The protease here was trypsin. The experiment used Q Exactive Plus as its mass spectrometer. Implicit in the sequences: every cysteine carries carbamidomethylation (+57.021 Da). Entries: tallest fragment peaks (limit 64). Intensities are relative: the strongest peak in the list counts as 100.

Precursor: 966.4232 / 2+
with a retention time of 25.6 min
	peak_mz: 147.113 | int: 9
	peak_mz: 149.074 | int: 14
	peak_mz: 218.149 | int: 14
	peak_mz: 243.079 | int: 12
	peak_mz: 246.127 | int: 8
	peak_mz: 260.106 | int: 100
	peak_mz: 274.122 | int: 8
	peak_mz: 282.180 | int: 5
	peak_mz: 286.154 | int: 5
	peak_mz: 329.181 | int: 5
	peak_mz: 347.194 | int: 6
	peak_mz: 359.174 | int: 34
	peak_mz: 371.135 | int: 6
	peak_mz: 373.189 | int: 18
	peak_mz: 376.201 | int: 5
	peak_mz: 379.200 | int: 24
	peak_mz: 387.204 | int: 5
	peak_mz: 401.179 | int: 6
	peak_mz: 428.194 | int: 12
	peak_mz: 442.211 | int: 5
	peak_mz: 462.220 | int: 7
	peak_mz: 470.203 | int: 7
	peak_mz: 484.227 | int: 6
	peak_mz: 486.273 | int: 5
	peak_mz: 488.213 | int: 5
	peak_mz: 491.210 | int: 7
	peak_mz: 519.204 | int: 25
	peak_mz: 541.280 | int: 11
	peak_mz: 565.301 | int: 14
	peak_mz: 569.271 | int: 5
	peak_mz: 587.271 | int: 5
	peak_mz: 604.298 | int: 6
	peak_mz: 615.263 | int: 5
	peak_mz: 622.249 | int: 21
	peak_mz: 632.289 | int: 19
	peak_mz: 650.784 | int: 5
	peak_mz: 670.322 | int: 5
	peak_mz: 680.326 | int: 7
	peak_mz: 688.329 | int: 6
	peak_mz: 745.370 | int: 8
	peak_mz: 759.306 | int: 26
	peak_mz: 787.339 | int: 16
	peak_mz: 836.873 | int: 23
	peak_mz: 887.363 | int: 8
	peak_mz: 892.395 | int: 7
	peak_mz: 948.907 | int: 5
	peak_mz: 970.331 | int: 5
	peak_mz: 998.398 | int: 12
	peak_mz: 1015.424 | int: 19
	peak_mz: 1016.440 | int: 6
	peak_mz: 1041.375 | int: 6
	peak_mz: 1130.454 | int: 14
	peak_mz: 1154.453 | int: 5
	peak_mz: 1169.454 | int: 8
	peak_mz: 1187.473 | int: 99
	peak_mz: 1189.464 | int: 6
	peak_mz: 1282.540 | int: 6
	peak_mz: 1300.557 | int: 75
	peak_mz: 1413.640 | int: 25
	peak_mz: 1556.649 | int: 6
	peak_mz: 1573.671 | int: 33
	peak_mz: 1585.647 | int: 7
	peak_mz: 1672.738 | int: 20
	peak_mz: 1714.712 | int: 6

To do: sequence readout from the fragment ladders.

Neutral mass 1930.832 Da (precursor m/z 966.4232, 2+).

From the C-terminus, the y series, with water plus one proton (19.018) as its origin:
y1 147.113: +128.095 = K
y2 218.149: +71.036 = A
y3 347.194: +129.045 = E
y4 462.220: +115.026 = D
y5 622.249: +160.029 = C(+57.02)
y6 759.306: +137.057 = H
y7 887.363: +128.057 = Q
y8 1015.424: +128.061 = Q
y9 1130.454: +115.030 = D
y10 1187.473: +57.019 = G
y11 1300.557: +113.084 = L/I
y12 1413.640: +113.083 = L/I
y13 1573.671: +160.031 = C(+57.02)
y14 1672.738: +99.067 = V
Subtract the last y ion from the whole peptide (MH+): 259.10 = a gap consistent with C(+57.02) + V, or M + Q

In the b series, reading runs from the N-terminus and begins at a proton (1.007):
b2 260.106: +259.099 = a gap consistent with C(+57.02) + V, or M + Q
b3 359.174: +99.068 = V
b4 519.204: +160.030 = C(+57.02)
b5 632.289: +113.085 = L/I
b6 745.370: +113.081 = L/I
b ion 1585.647: +840.277 = an unread stretch
From the final b ion to the whole peptide (MH+ minus water): 328.18 = an unread stretch

What the steps support is <259.099>VCLLGDQQHCDEAK; they leave the rest open. Each L may be isoleucine.

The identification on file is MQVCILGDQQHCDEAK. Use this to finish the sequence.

259.099: MQ, 259.099 by calculation
The whole peptide comes to 1930.834 Da, against 1930.832 measured.

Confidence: secure, 99%
Interpreted peaks: 147.113 is y1, 218.149 is y2, 243.079 is b2-NH3, 246.127 is internal-CI-CO, 260.106 is b2, 274.122 is internal-CI, 329.181 is y3-H2O, 347.194 is y3, 359.174 is b3, 373.189 is internal-VCI, 387.204 is internal-CIL, 462.220 is y4, 486.273 is internal-VCIL, 491.210 is a4, 519.204 is b4, 604.298 is a5, 615.263 is b5-NH3, 622.249 is y5, 632.289 is b5, 650.784 is y11++, 745.370 is b6, 759.306 is y6, 787.339 is y13++, 836.873 is y14++, 887.363 is y7, 892.395 is y15-NH3++, 998.398 is y8-NH3, 1015.424 is y8, 1130.454 is y9, 1169.454 is y10-H2O, 1187.473 is y10, 1282.540 is y11-H2O, 1300.557 is y11, 1413.640 is y12, 1556.649 is y13-NH3, 1573.671 is y13, 1585.647 is b13, 1672.738 is y14